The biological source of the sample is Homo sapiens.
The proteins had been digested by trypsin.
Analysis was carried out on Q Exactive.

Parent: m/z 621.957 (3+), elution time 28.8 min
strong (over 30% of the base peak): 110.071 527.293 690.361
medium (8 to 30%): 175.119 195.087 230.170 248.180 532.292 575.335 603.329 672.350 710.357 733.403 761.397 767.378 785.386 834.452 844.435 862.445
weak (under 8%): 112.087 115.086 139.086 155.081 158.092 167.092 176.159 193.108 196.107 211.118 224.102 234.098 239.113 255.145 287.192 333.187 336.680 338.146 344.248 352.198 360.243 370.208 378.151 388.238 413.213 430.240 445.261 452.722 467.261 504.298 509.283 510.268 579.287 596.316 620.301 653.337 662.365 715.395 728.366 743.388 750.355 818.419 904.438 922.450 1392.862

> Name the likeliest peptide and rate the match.
* [TMT6plex]-GTGSASATHGGGS[Phospho]PPGTR - very strong, 99%

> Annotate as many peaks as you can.
110.071  immonium H
112.087  immonium R-NH3
155.081  internal PG
158.092  y1-NH3
167.092  internal HG-CO
175.119  y1
195.087  internal HG
211.118  internal TH-CO
230.170  tag ion
239.113  internal TH
255.145  y5-H2O^2
287.192  b1
333.187  y3
360.243  a2
388.238  b2
413.213  y4-NH3
430.240  y4
445.261  b3
452.722  y10-H3PO4^2
504.298  a4
509.283  y5-H2O
510.268  y5-NH3
527.293  y5
532.292  b4
575.335  a5
596.316  y6-H3PO4
603.329  b5
620.301  b13-H3PO4^2
653.337  y7-H3PO4
662.365  a6
672.350  b6-H2O
690.361  b6
710.357  y8-H3PO4
733.403  a7
743.388  b7-H2O
761.397  b7
767.378  y9-H3PO4
834.452  a8
844.435  b8-H2O
862.445  b8
904.438  y10-H3PO4

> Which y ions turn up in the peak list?
y1, y3, y4 and y5.

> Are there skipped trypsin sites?
None present.

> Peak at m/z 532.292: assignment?
The ion b4 accounts for m/z 532.292: the first 4 residues (GTGS), charge 1+.